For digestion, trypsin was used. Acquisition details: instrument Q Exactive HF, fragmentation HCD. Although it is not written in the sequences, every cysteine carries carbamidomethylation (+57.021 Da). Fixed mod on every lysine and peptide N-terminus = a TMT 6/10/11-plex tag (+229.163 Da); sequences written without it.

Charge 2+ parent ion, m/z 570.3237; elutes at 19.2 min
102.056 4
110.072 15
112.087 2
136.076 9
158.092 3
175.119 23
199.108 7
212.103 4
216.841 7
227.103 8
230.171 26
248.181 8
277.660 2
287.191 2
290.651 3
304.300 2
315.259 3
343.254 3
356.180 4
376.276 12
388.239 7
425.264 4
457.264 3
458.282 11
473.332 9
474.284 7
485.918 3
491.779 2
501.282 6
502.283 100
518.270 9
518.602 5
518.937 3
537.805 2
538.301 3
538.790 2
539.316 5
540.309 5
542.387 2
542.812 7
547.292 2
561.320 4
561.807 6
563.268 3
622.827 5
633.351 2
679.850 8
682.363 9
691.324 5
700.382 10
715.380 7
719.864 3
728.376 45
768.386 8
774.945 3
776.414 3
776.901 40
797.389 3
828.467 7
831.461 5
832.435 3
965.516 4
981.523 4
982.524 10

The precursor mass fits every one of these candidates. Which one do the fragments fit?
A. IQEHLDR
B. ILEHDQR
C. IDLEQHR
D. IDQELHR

Result: D, IDQELHR.

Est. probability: 99%
Ions assigned: 102.06: immonium E, 110.07: immonium H, 112.09: immonium R-NH3, 158.09: y1-NH3, 175.12: y1, 230.17: cleaved tag, 277.66: y4++, 315.26: a1, 343.25: b1, 425.26: y3, 458.28: b2, 561.32: precursor-H2O++, 561.81: precursor-NH3++, 682.36: y5, 715.38: b4, 797.39: y6, 828.47: b5, 965.52: b6